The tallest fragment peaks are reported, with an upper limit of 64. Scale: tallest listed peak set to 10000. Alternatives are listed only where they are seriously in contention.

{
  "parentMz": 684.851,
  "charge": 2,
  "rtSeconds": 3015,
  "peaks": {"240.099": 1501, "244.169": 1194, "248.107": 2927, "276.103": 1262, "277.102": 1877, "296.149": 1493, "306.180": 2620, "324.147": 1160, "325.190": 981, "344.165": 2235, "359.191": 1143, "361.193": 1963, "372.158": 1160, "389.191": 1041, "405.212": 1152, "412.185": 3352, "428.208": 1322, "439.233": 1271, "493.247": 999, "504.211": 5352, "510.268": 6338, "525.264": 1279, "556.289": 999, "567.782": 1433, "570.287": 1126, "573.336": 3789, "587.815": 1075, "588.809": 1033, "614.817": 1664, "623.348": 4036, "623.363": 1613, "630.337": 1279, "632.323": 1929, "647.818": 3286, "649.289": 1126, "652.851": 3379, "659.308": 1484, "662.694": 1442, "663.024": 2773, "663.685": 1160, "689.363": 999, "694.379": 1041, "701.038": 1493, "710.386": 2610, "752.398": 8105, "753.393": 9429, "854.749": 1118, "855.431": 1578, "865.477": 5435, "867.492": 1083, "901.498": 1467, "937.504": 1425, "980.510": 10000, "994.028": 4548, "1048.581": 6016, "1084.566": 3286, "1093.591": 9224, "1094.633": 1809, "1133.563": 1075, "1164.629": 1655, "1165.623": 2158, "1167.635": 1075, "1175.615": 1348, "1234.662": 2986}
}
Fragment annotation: 439.233 -> y3 +TYR, 510.268 -> y4 +A, 623.348 -> y5 +I, 752.398 -> y6 +E, 865.477 -> y7 +I, 980.510 -> y8 +D, 1093.591 -> y9 +L, 1164.629 -> y10 +A, 276.103 -> b2 +[Carbamidomethyl]-M[Oxidation]A, 389.191 -> b3 +L, 504.211 -> b4 +D, 493.247 -> y4-NH3, 325.190 -> b3-CH4SO, 248.107 -> a2, 361.193 -> a3, 652.851 -> parent-CH4SO^2, 1165.623 -> y10 M+1
Peptide call: [Carbamidomethyl]-M[Oxidation]ALDIEIATYR
Confidence in the match: probable
Modified residues: carbamidomethylation on the N-terminus and oxidation on M1; Molecular formula: C59H97N15O20S; Calculated mass: 1367.6755 Da; Intensity explained: 42%; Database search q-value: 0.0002

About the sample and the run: The sample analysed here came from Homo sapiens. Recorded for this sample: strain: FreeStyle 293-F; material: cells; treatment: vehicle (DMSO); time: 10 min. enzyme=trypsin.